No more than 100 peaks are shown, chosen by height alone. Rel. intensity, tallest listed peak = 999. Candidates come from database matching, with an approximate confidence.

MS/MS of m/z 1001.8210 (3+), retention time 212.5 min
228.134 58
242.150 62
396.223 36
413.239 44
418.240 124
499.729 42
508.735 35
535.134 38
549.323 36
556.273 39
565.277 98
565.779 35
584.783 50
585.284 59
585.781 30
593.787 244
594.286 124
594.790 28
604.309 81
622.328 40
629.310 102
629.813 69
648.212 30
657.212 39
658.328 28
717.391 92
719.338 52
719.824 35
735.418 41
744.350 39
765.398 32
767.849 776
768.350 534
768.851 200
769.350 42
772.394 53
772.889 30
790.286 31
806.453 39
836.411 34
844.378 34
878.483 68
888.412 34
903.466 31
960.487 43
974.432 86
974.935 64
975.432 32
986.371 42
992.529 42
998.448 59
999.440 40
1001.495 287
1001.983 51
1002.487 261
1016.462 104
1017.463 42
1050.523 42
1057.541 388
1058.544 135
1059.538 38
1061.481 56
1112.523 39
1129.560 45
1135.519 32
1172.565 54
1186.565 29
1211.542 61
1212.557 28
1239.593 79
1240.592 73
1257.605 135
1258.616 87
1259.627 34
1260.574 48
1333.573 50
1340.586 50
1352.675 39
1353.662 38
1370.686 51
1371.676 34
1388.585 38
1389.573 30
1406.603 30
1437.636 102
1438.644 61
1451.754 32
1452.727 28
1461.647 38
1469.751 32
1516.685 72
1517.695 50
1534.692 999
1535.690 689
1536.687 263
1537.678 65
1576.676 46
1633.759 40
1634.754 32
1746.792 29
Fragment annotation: y5 = 549.323 | y7 +SE = 765.398 | y8 +L = 878.483 | y10 +GD = 1050.523 | y11 +C[Carboxymethyl] = 1211.542 | y12 +E = 1340.586 | y13 +P = 1437.636 | y14 +P = 1534.692 | y14++ = 767.849 | y15 +V = 1633.759 | b2 +QV = 228.134 | b7 = 744.350 | b9 +GS = 888.412 | b10 +Q = 1016.462 | b12 +LG = 1186.565 | b13 +A = 1257.605 | b14 +L = 1370.686 | b15 +V = 1469.751 | y14-H2O = 1516.685 | b4-H2O = 396.223 | b10-H2O = 998.448 | b11-NH3 = 1112.523 | b13-H2O = 1239.593 | b14-H2O = 1352.675 | b15-H2O = 1451.754 | b15-NH3 = 1452.727 | int(QL) = 242.150 | y14++ 13C = 768.350 | y14++ 13C2 = 768.851 | y14++ 13C3 = 769.350 | b10 13C = 1017.463 | b13-H2O 13C = 1240.592 | b13 13C = 1258.616 | b13 13C2 = 1259.627 | y13 13C = 1438.644 | y14-H2O 13C = 1517.695 | y14 13C = 1535.690 | y14 13C2 = 1536.687 | y14 13C3 = 1537.678 | y15 13C = 1634.754
Suggested sequence: QVSVTNDGSQLGALVPPEC[Carboxymethyl]GDLSESTTLK, firm, 99%
PTMs: carboxymethylation on C19
Molecular formula: C125H207N33O50S
Calculated monoisotopic mass: 3002.4390 Da
Matched intensity: 57%
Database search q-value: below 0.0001
Precursor neutral mass: 3002.441 Da

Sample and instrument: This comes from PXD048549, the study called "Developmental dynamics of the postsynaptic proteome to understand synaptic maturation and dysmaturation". Species in the dataset: Callithrix jacchus and Mus musculus. Postsynaptic density purified by differential and sucrose gradient centrifugation; reduction, carboxymethylation, desalting, trypsin digestion; nano-LC C18 250 min gradient on Q Exactive HF-X, positive mode, top-10 data-dependent acquisition, label-free quantification. Conditions of this sample: health: normal; time: adult; extract: postsynaptic density fraction. Peptides were produced with trypsin as the protease. Instrument used: Q Exactive HF-X. Fragmentation used: HCD.